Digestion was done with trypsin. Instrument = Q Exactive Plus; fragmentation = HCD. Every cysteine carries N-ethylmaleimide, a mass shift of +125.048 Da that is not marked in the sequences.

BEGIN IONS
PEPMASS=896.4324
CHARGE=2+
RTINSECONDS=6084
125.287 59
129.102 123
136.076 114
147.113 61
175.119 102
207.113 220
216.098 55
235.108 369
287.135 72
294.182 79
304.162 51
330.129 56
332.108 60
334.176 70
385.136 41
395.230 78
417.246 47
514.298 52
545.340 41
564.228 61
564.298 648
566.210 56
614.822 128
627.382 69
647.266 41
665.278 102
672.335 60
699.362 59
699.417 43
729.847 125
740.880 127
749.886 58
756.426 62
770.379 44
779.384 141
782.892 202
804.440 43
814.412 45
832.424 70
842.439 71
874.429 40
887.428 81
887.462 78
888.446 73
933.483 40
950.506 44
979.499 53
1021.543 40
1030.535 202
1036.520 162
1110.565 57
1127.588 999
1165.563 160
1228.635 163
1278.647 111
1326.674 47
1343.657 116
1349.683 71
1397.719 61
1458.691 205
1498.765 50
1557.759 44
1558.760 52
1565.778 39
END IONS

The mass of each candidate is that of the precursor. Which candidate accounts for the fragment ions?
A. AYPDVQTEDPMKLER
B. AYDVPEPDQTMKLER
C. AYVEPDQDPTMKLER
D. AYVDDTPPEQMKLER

Choice D, AYVDDTPPEQMKLER.

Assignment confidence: near certain
Peaks accounted for:
- 136.076: immonium Y
- 175.119: y1
- 207.113: a2
- 235.108: b2
- 287.135: y2-NH3
- 304.162: y2
- 330.129: int VDD
- 332.108: int DDT
- 334.176: b3
- 417.246: y3
- 545.340: y4
- 564.228: b5
- 564.298: y9 2+
- 614.822: y10 2+
- 647.266: b6-H2O
- 665.278: b6
- 672.335: y11 2+
- 729.847: y12 2+
- 770.379: y13-H2O 2+
- 779.384: y13 2+
- 804.440: y6
- 887.428: prec-H2O 2+
- 933.483: y7
- 1030.535: y8
- 1110.565: y9-NH3
- 1127.588: y9
- 1228.635: y10
- 1343.657: y11
- 1458.691: y12
- 1557.759: y13
- 1558.760: y13 M+1